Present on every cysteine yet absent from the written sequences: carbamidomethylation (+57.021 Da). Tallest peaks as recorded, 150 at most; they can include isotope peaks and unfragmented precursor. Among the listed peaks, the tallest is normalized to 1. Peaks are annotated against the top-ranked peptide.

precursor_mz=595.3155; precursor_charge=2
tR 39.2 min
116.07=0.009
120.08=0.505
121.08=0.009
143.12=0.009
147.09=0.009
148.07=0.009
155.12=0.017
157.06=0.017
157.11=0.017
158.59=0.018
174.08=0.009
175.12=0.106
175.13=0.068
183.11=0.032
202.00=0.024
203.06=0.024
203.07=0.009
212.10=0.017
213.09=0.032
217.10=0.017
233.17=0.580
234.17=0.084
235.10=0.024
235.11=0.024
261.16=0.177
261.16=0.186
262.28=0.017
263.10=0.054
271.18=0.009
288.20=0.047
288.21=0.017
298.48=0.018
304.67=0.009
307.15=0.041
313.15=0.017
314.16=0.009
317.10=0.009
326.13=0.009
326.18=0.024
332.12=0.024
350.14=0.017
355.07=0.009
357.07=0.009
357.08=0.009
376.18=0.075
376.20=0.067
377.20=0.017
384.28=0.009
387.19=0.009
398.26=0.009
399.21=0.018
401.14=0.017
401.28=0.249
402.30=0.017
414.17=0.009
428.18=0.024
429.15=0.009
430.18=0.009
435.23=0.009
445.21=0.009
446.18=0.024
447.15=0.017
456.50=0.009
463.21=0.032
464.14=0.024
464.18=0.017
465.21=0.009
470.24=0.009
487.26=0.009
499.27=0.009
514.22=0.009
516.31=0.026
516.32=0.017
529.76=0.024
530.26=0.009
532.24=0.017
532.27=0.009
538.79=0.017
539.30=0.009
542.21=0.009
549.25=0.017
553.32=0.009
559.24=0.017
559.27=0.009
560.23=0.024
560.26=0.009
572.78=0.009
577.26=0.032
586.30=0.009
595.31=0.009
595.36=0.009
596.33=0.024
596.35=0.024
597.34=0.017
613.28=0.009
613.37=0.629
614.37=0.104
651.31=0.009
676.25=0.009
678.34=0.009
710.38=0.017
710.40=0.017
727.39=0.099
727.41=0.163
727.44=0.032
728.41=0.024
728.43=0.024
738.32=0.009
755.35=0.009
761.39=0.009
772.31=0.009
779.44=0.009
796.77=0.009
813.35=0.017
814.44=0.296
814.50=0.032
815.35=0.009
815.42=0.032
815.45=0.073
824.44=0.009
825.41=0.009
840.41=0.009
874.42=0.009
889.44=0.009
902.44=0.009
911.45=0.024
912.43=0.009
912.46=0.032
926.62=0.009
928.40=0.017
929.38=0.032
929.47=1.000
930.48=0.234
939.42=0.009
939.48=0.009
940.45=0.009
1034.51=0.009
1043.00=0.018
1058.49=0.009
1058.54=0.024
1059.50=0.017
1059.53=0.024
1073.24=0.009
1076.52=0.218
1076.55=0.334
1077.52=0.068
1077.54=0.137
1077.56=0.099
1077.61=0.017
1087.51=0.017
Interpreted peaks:
  120.08 immonium F
  121.08 immonium F M+1
  157.11 y1-H2O
  175.12 y1
  203.06 internal DS
  212.10 internal NP
  213.09 internal PD
  233.17 a2
  234.17 a2 M+1
  261.16 b2
  263.10 internal FD
  271.18 y2-NH3
  288.20 y2
  326.18 internal PDI
  332.12 internal FDS-H2O
  350.14 internal FDS
  376.18 b3
  384.28 y3-NH3
  399.21 y7-NH3^2
  401.28 y3
  435.23 a4
  445.21 b4-H2O
  463.21 b4
  464.18 internal FDSN
  499.27 y4-NH3
  516.32 y4
  529.76 y9-H2O^2
  530.26 y9-H2O^2 M+1
  538.79 y9^2
  539.30 y9^2 M+1
  559.24 b5-H2O
  560.23 b5-NH3
  577.26 b5
  586.30 precursor-H2O^2
  595.31 precursor^2
  613.37 y5
  614.37 y5 M+1
  710.38 y6-NH3
  727.41 y6
  728.41 y6 M+1
  728.43 y6 M+1
  772.31 b7-NH3
  814.44 y7
  902.44 b8
  911.45 y8-H2O
  912.46 y8-NH3
  929.47 y8
  930.48 y8 M+1
  1058.54 y9-H2O
  1059.50 y9-NH3
  1059.53 y9-H2O M+1
  1076.55 y9
  1077.54 y9 M+1
  1077.56 y9 M+1
Candidate peptides: {"IFDSNPDILR": "99%"}
Modified residues: none; Mass error: +2.1 ppm; Share of listed intensity explained: 73%; Backbone bonds with an ion: 9 of 9; Residues the ladder does not order: none

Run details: Organism: Vitis vinifera. Sample details: material: leaf apoplastic fluid; extract: apoplastic proteins, methanol/ammonium acetate precipitated, in-gel trypsin digest. The proteins had been digested by trypsin. Instrument: TripleTOF 6600.